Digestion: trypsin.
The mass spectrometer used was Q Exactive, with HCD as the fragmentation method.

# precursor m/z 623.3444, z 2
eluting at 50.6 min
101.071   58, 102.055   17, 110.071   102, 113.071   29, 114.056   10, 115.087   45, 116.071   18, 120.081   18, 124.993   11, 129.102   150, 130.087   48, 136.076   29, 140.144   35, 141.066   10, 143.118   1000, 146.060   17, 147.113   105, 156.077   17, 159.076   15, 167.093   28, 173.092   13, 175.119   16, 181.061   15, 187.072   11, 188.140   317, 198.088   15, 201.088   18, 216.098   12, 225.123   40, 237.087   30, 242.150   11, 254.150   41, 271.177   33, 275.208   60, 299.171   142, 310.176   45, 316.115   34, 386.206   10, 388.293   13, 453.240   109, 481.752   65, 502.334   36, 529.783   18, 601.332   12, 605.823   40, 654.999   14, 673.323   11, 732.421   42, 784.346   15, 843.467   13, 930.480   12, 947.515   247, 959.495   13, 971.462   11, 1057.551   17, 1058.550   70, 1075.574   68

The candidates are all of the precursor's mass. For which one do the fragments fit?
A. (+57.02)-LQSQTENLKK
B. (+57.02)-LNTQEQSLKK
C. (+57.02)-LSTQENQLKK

Candidate A. Count of matched b and y ions: 9 for A, 7 for B and 5 for C.

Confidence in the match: 0.85
Peak assignments: imm(Q) 101.071, imm(E) 102.055, y1-H2O 129.102, y1-NH3 130.087, a1 143.118, y1 147.113, internal QS-H2O 198.088, internal QS 216.098, a2 271.177, y2 275.208, b2 299.171, b3 386.206, y3 388.293, y4 502.334, y9-NH3^2 529.783, y6 732.421, y8-NH3 930.480, y8 947.515, y9-NH3 1058.550, y9 1075.574